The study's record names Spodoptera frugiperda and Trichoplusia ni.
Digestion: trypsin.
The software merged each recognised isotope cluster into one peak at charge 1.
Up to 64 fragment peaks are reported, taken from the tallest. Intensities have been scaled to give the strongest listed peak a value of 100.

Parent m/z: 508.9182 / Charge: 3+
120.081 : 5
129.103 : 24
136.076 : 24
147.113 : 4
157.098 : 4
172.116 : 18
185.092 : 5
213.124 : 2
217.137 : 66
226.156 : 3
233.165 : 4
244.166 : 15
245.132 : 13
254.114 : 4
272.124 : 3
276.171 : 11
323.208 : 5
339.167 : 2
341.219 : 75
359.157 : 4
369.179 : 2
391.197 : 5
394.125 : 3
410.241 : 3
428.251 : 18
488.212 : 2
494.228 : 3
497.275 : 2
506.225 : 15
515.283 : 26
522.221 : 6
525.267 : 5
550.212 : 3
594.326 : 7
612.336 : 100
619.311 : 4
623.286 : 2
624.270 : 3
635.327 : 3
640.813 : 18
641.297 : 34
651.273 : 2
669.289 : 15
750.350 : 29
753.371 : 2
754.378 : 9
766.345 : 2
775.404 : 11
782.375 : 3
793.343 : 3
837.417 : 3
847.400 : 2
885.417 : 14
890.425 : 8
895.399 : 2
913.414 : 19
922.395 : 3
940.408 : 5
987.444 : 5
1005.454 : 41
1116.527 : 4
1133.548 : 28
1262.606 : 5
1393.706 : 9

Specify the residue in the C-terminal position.
Lysine (K).

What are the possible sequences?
{"MIFKDDYPSSPPK": "99%"}

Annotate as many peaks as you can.
* 147.113 = y(1)
* 244.166 = y(2)
* 341.219 = y(3)
* 428.251 = y(4)
* 515.283 = y(5)
* 612.336 = y(6)
* 775.404 = y(7)
* 890.425 = y(8)
* 1005.454 = y(9)
* 1133.548 = y(10)
* 640.813 = y(11)(2+)
* 1393.706 = y(12)
* 245.132 = b(2)
* 635.327 = b(5)
* 750.350 = b(6)
* 913.414 = b(7)
* 641.297 = b(11)(2+)
* 129.103 = y(1)-H2O
* 226.156 = y(2)-H2O
* 323.208 = y(3)-H2O
* 410.241 = y(4)-H2O
* 497.275 = y(5)-H2O
* 594.326 = y(6)-H2O
* 987.444 = y(9)-H2O
* 494.228 = y(9)-H2O(2+)
* 1116.527 = y(10)-NH3
* 1262.606 = y(11)-H2O
* 895.399 = b(7)-H2O
* 217.137 = a(2)
* 885.417 = a(7)
* 157.098 = int PS-CO
* 185.092 = int PS
* 254.114 = int PSS-H2O
* 272.124 = int PSS
* 276.171 = int FK
* 359.157 = int KDD
* 369.179 = int PSSP
* 391.197 = int FKD
* 394.125 = int DDY
* 506.225 = int FKDD
* 522.221 = int KDDY
* 120.081 = imm(F)
* 136.076 = imm(Y)

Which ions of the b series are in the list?
b2, b5, b6, b7 and b11.

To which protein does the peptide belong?
SFRICE_003562 (LOC118268950, A0A2H1VQQ8, Spodoptera frugiperda), residues 62 to 74.